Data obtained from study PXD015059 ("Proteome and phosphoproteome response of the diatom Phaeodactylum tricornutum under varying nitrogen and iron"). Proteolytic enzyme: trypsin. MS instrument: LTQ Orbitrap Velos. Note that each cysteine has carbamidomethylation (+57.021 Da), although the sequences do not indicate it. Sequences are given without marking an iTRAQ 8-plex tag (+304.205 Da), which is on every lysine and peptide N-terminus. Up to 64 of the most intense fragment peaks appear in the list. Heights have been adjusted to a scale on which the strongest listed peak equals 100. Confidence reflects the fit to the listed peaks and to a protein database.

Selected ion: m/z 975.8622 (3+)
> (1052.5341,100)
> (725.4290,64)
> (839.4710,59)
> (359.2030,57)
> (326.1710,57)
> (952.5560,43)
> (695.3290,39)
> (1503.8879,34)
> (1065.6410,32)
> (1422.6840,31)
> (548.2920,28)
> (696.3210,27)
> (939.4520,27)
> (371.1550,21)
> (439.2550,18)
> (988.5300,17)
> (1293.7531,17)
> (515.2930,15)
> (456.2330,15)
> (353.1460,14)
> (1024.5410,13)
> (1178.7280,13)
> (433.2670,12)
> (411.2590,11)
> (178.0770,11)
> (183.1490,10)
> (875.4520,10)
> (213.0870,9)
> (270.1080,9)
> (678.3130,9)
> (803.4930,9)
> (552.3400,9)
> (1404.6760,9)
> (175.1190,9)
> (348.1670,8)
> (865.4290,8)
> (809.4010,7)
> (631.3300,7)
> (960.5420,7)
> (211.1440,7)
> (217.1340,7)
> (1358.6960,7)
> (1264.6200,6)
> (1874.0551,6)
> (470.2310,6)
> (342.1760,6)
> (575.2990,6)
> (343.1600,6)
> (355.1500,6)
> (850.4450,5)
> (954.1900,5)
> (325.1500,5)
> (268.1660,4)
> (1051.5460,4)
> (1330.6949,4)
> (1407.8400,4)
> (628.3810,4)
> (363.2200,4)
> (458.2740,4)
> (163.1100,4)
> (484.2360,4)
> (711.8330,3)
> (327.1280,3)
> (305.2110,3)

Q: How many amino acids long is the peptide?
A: Residue count: 24.

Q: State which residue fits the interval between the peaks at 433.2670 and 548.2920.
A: gap=115.0250; residue=aspartate (D); residue mass=115.0269

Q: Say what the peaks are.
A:
175.1190: y1
359.2030: y3
458.2740: y4
515.2930: y5
628.3810: y6
725.4290: y7
363.2200: y7^2
839.4710: y8
952.5560: y9
1065.6410: y10
1178.7280: y11
1293.7531: y12
1503.8879: y14
1874.0551: y18
433.2670: b1
548.2920: b2
695.3290: b3
939.4520: b5
1052.5341: b6
1264.6200: b8
1422.6840: b10
342.1760: y3-17
631.3300: b3-64
678.3130: b3-17
875.4520: b5-64
1358.6960: b10-64
1404.6760: b10-18
1024.5410: a6
183.1490: int. LP-28
211.1440: int. LP
213.0870: int. PD
268.1660: int. PLG
270.1080: int. PDG
326.1710: int. LPD
371.1550: int. PDGT
439.2550: int. PLDI
552.3400: int. PLDIL
305.2110: intact tag

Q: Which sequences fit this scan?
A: QDM(+15.99)PFLPDGTPLDILLNPLGVPSR
Assignment confidence: 0.99

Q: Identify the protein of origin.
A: DNA-directed RNA polymerase subunit beta (rpoB, A0T0D7), residues 1132 to 1155.